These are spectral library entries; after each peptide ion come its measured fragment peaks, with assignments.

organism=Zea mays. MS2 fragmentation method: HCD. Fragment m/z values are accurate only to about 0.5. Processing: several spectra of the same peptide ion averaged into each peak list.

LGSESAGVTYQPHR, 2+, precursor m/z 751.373
129.26	130	?
130.06	83	?
135.99	113	?
147.18	86	?
171.16	156	b_2
175.16	290	y_1
178.14	154	?
199.12	164	?
212.12	91	?
217.14	153	?
235.21	143	?
240.12	192	b_3-H2O
252.28	77	?
256.19	77	?
258.26	166	b_3
260.29	74	?
283.17	110	?
286.25	105	?
287.25	77	?
310.32	84	?
311.25	183	?
312.23	101	y_2
329.32	152	?
342.32	87	?
343.27	94	?
369.29	158	b_4-H2O
392.27	133	y_3-NH3
396.27	117	?
397.34	75	?
403.35	81	?
409.30	743	y_3
410.33	242	y_3 isotope
414.26	124	?
423.25	170	?
429.29	76	?
438.23	75	?
464.32	84	?
474.31	128	b_5
492.41	149	?
520.37	79	y_4-NH3
527.30	75	b_6-H2O
537.38	191	y_4
538.40	107	?
584.47	74	b_7-H2O
683.51	95	?
700.52	297	y_5
701.45	141	?
733.58	80	?
734.46	92	?
743.39	76	?
784.55	97	b_9-H2O or y_6-NH3
801.51	991	y_6
802.49	603	?
803.51	93	?
900.59	252	y_7
901.56	160	y_7 isotope
957.57	999	y_8
958.56	700	y_8 isotope
959.58	209	?
1028.63	442	y_9
1029.62	281	y_9 isotope
1115.64	479	y_10
1116.62	443	?
1117.77	82	?
Confidence: 99%

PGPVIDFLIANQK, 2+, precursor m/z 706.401
197.14	502	?
252.10	221	b_3
258.18	243	y_2-NH3
275.25	131	y_2
310.25	215	?
323.27	848	a_4
443.30	181	y_4-NH3
461.30	199	?
533.36	126	?
560.36	145	?
561.38	151	b_6-H2O
573.43	524	y_5
579.39	309	b_6
629.56	349	y_11^2
685.49	145	?
686.51	378	y_6
726.46	135	b_7
798.48	115	?
833.61	496	y_7
834.56	244	y_7 isotope
839.58	233	b_8
948.60	978	y_8
949.58	500	y_8 isotope
952.63	89	b_9
1061.63	999	y_9
1062.66	508	y_9 isotope
1160.79	179	y_10
1314.85	244	y_12
1315.85	144	y_12 isotope
Confidence: 99%

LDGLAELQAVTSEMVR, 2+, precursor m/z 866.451
129.50	80	?
143.10	120	?
171.18	117	?
175.13	224	y_1
197.18	173	?
201.12	234	a_2
225.18	195	?
229.15	195	b_2
241.20	89	?
258.20	89	a_3
268.23	85	b_3-H2O
269.13	93	?
274.21	85	y_2
286.24	904	b_3
287.21	109	?
314.21	138	?
338.31	81	?
339.16	97	?
353.25	279	?
354.27	102	?
357.17	315	?
358.10	83	?
371.25	387	?
372.28	86	?
397.25	97	?
399.27	120	b_4
405.34	150	y_3
409.30	99	?
425.30	96	?
442.30	153	a_5
458.38	83	?
470.34	91	b_5
484.34	89	?
486.27	197	?
510.36	108	?
534.40	90	y_4
571.35	100	a_6
581.38	120	b_6-H2O
599.40	192	b_6
621.39	246	y_5
712.46	84	b_7
722.46	620	y_6
723.48	248	y_6 isotope
798.58	86	?
821.54	576	y_7
822.54	294	?
892.53	898	y_8
893.54	453	y_8 isotope
894.58	96	?
1002.61	106	y_9-H2O
1003.58	206	y_9-NH3
1004.58	105	y_9-NH3 isotope
1020.61	999	y_9
1021.61	561	y_9 isotope
1022.56	108	?
1133.68	808	y_10
1134.70	434	y_10 isotope
1135.69	140	?
1262.71	604	y_11
1263.72	438	y_11 isotope
1264.69	131	?
1333.77	562	y_12
1334.79	512	y_12 isotope
1335.74	98	?
Confidence: 99%

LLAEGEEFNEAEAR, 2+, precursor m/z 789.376
136.21	116	?
159.09	104	?
166.07	167	?
173.01	225	?
175.12	299	y_1
183.09	334	?
185.15	170	?
187.05	146	?
199.12	999	a_2
200.07	715	?
201.04	451	?
227.15	916	b_2
228.10	246	?
244.01	111	?
246.11	325	y_2
258.02	120	?
271.02	152	?
298.14	322	b_3
301.10	105	?
314.11	175	?
315.14	121	?
316.17	128	?
341.15	102	?
375.16	129	y_3
399.19	169	a_4
400.12	105	?
427.11	130	b_4
446.19	311	y_4
476.19	209	?
530.21	106	?
575.26	144	y_5
619.21	108	?
672.30	105	y_6-NH3
689.31	388	y_6
690.30	119	y_6 isotope
706.39	136	?
738.50	148	?
742.26	131	b_7
836.34	561	y_7
837.37	256	y_7 isotope
877.53	104	?
927.47	111	?
965.39	473	y_8
966.44	293	y_8 isotope
983.61	126	?
1048.54	124	?
1051.68	194	?
1052.59	185	?
1083.71	244	?
1084.53	207	?
1094.39	218	y_9
1095.42	162	y_9 isotope
1151.44	898	y_10
1152.41	652	y_10 isotope
1153.43	144	?
1262.52	103	y_11-H2O
1274.55	172	?
1275.50	153	?
1280.48	397	y_11
1281.47	346	y_11 isotope
1282.49	112	?
1351.55	595	y_12
1352.50	523	y_12 isotope
1353.51	181	?
Confidence: 99%